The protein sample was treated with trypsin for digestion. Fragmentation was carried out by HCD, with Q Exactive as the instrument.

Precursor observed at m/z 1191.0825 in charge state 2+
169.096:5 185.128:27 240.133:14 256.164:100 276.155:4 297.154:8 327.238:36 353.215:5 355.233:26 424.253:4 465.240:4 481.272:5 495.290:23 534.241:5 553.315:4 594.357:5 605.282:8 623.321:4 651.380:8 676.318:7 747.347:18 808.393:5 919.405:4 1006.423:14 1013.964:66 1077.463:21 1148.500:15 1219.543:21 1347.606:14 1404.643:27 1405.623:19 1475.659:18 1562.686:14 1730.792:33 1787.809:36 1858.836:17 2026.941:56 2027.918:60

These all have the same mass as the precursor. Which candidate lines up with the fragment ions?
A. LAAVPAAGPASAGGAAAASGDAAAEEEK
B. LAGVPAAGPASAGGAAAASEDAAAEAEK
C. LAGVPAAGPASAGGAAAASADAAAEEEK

A - LAAVPAAGPASAGGAAAASGDAAAEEEK.

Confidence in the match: 0.99
Annotation:
256.164	b3
1013.964	y24²⁺
2026.941	y24
1787.809	y21
327.238	a4
1730.792	y20
185.128	b2
1404.643	y16
355.233	b4
1077.463	y11
1219.543	y13
747.347	y7
1475.659	y17
1858.836	y22
1148.500	y12
1562.686	y18
1006.423	y10
1347.606	y15
240.133	int(PAA)
651.380	b8
605.282	y5
297.154	int(PAAG)
676.318	y6
534.241	y4
594.357	b7
169.096	int(PA)
919.405	y9
276.155	y2